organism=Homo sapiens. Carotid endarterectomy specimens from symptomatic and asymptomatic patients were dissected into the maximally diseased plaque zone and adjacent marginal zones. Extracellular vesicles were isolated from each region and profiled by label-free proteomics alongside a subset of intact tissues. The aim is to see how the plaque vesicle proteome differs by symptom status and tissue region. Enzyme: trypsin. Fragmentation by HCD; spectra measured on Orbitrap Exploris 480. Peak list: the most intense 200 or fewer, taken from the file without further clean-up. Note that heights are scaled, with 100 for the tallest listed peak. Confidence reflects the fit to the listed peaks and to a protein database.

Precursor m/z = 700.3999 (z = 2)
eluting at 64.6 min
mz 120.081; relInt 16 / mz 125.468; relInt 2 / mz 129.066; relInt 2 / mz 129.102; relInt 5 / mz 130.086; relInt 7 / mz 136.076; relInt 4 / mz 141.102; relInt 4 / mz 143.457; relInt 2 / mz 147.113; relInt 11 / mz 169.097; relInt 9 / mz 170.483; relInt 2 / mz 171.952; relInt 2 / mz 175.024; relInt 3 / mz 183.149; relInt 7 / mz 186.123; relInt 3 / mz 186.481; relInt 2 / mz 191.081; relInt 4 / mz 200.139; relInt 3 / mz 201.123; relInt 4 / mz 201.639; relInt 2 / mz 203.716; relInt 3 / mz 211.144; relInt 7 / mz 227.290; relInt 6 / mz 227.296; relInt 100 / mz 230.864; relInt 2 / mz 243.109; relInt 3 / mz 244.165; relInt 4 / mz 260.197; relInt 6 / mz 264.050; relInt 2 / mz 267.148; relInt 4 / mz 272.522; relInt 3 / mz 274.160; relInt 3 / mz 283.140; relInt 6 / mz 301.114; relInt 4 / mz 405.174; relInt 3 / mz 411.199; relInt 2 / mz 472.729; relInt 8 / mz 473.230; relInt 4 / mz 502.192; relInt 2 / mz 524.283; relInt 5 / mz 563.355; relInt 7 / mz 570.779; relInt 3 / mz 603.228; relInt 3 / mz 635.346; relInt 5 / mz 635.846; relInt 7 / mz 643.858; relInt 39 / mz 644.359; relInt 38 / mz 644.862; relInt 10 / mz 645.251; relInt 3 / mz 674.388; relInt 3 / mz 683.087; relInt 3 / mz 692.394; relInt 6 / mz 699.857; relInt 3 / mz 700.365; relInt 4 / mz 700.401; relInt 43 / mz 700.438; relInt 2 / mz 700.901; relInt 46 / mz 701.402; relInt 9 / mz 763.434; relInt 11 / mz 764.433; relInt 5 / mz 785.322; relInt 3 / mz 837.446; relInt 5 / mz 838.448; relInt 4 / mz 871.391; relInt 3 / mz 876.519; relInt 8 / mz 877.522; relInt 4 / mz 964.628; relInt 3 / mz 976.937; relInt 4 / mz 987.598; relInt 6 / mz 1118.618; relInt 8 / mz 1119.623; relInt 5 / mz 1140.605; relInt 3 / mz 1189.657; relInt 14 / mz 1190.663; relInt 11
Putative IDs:
* IPANQLAELW(kyn)LK	90%
Mods: oxidation to kynurenine on W10
Chemical formula: C65H106N16O18
Precursor error: -1.3 ppm
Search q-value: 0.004
Protein match: Myoferlin (MYOF, Q9NZM1)
Location: 682-693
Species: Homo sapiens
Order not shown by the fragments: N4-Q5, L9-W10
Peaks accounted for: 700.901: p(2+) isotope; 700.401: p(2+); 643.858: y11(2+); 644.359: y11(2+) isotope; 1189.657: y10; 763.434: y6; 1190.663: y10 isotope; 147.113: y1; 644.862: y11(2+) 2nd isotope; 701.402: p(2+) 2nd isotope; 1118.618: y9; 876.519: y7; 563.355: y4; 183.149: a2; 635.846: y11-NH3(2+) isotope; 130.086: y1-NH3; 211.144: b2; 283.140: PAN internal; 260.197: y2; 692.394: y5; 524.283: b5; 1119.623: y9 isotope; 837.446: b8; 764.433: y6 isotope; 635.346: y11-NH3(2+); 129.102: y1-H2O; 838.448: b8 isotope; 877.522: y7 isotope; 1140.605: b10; 674.388: y5-H2O; 411.199: PANQ internal